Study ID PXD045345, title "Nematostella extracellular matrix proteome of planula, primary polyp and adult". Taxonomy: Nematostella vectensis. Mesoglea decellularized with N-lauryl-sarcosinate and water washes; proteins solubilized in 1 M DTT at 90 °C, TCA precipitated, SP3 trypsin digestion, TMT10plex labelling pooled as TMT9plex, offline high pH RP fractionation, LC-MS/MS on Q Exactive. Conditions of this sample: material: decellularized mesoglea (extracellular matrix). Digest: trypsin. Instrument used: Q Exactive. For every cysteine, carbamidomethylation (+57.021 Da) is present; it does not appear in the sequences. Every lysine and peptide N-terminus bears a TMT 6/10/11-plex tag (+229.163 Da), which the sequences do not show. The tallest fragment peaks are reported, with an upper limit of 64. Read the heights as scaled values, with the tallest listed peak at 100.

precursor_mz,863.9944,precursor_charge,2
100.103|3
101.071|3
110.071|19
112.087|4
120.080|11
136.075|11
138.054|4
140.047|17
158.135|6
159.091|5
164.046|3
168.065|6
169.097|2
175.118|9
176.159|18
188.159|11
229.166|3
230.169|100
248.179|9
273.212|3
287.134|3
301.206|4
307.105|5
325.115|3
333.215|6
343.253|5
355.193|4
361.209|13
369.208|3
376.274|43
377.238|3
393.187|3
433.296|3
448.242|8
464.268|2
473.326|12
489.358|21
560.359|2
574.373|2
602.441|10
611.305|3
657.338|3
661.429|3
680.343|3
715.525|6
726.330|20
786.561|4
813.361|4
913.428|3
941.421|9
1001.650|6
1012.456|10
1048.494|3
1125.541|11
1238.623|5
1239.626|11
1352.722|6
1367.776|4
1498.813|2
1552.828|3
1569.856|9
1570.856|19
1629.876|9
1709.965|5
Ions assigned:
m/z 230.17: intact tag
m/z 376.27: y1
m/z 489.36: y2
m/z 726.33: b4
m/z 361.21: b1
m/z 1125.54: b8
m/z 136.08: Y immonium
m/z 1012.46: b7
m/z 602.44: y3
m/z 941.42: b6
m/z 448.24: b2
m/z 333.22: a1
m/z 1001.65: y7
m/z 715.53: y4
m/z 1238.62: b9
m/z 813.36: b5
m/z 786.56: y5
m/z 913.43: a6
m/z 287.13: int. SQA
m/z 611.31: b3
m/z 101.07: Q immonium
Top candidate: MSYDSQALIIK
Certainty: confident
Mods: only the fixed ones; Elemental formula: C72[13C]8H133N15[15N]2O22S; Theoretical neutral mass: 1725.9741 Da; Precursor mass error: +0.1 ppm; Backbone bonds with an ion: 10 of 10; Order not fixed by the main ion series: none